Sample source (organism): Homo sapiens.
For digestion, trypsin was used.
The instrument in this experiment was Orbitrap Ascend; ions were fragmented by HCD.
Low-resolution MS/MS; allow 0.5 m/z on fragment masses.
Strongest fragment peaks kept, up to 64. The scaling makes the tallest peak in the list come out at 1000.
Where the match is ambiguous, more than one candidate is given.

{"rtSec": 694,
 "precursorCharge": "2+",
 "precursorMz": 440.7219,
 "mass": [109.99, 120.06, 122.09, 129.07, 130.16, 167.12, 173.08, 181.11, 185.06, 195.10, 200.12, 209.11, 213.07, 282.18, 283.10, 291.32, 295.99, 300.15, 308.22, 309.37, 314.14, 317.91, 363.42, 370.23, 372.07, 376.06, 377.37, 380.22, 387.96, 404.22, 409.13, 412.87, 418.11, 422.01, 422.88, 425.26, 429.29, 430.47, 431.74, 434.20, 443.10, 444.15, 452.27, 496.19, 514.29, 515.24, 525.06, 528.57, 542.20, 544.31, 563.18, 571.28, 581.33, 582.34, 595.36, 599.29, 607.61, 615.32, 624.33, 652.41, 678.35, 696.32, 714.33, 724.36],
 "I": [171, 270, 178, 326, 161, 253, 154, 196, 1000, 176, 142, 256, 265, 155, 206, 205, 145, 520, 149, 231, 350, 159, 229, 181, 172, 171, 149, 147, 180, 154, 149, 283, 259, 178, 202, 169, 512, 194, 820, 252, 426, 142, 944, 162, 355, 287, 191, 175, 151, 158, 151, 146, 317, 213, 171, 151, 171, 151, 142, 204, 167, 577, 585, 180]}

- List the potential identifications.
  R[+10.0083]GLDEDR[+10.0083] [0.99]

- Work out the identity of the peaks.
  y1-H2O	167.12
y1	185.06
y2-NH3	283.10
y2	300.15
y3	429.29
y3 isotope	430.47
precursor-H2O++	431.74
b4-H2O	434.20
b4	452.27
y4	544.31
b5	581.33
b6-H2O	678.35
b6	696.32
y6	714.33